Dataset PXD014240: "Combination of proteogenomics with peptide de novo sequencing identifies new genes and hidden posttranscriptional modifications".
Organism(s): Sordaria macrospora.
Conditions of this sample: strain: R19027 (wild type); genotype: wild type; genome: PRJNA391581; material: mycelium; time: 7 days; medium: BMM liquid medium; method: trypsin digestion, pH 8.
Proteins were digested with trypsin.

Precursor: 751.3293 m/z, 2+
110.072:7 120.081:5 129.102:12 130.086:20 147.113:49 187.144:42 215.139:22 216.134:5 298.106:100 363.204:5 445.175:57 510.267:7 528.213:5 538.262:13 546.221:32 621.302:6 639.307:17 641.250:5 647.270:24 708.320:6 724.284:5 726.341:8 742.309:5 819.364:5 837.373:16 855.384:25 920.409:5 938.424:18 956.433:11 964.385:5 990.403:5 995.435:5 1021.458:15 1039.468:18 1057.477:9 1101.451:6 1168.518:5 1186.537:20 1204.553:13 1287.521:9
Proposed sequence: TLADHTSETTFC[Trioxidation]K
Assignment confidence: 0.90
Modified residues: trioxidation on C12 | Formula: C61H96N16O26S | Mass error: +2.5 ppm | Neutral mass: 1500.644 Da | Stretches of unproven order: T1-L2, A3-D4
Explained peaks: y2 (298.106), y3 (445.175), y1 (147.113), a2 (187.144), y4 (546.221), b8 (855.384), y5 (647.270), b2 (215.139), b11-H2O (1186.537), y1-NH3 (130.086), b10-H2O (1039.468), b9-H2O (938.424), b6 (639.307), b8-H2O (837.373), b5 (538.262), b11 (1204.553), y1-H2O (129.102), b9 (956.433), y11 (1287.521), b10 (1057.477), b7 (726.341), imm. H (110.072), a5 (510.267), y9 (1101.451), b6-H2O (621.302), imm. F (120.081), y4-H2O (528.213), y8 (964.385)